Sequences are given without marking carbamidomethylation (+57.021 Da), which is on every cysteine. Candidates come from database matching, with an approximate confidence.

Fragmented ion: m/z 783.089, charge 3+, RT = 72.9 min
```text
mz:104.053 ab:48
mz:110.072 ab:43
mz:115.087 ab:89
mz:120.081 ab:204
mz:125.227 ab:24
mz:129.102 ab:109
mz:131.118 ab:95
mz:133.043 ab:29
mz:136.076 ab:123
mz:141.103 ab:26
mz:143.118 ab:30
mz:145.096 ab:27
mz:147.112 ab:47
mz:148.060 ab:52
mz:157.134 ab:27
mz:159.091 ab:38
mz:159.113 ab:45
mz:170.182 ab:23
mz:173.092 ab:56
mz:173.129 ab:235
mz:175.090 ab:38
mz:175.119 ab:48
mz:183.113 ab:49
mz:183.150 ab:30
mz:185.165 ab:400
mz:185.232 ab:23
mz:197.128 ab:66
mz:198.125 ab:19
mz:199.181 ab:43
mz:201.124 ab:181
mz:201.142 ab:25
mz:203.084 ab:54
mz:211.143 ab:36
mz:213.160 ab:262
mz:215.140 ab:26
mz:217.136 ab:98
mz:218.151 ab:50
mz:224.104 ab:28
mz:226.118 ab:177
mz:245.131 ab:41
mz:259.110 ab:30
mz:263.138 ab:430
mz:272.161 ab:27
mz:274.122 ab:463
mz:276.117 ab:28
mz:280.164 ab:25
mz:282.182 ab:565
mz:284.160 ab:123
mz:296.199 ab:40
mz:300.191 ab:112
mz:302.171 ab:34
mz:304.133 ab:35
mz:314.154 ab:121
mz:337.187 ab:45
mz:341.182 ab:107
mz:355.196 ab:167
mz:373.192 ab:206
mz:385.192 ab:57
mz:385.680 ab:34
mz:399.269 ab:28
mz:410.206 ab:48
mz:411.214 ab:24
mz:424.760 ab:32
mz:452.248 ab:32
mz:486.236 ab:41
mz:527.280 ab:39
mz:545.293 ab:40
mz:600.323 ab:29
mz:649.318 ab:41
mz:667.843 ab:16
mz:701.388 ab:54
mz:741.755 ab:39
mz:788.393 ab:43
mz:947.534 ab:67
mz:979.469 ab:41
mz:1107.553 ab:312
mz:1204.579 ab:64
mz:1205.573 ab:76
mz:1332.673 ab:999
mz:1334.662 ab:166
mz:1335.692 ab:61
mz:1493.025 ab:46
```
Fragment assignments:
mz,ion
147.112,y1+
218.151,y2+
545.293,y5+
701.388,y6+
947.534,y8+
1107.553,y9+
1332.673,y11+
213.160,b2+
300.191,b3+
129.102,y1-H2O+
201.124,y2-NH3+
527.280,y5-H2O+
282.182,b3-H2O+
185.165,a2+
145.096,internal TA-CO
173.092,internal TA
175.090,internal AM-CO
197.128,internal VP
198.125,internal PQ-CO
203.084,internal AM
215.140,internal IT
217.136,internal ML-CO
226.118,internal PQ
245.131,internal ML
284.160,internal SVP
302.171,internal SIT
304.133,internal TAM
104.053,immonium M
120.081,immonium F
133.043,immonium C(cam)
Potential peptides: {"VLSITAMLSVPQCFVRPTEAK": 0.90}
Modifications: only the fixed ones
Molecular formula: C104H175N27O30S2
Theoretical neutral mass: 2346.2440 Da
Share of listed intensity explained: 54%
Taxon: Mus musculus
Observed mass: 2346.245 Da
Cleavage: one end was not made by the enzyme

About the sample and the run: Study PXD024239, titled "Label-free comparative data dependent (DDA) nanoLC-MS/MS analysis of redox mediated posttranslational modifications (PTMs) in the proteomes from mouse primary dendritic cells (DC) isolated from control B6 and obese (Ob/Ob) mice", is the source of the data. The material is from Mus musculus. The protease used was trypsin. The mass spectrometer used for acquisition was Q Exactive HF.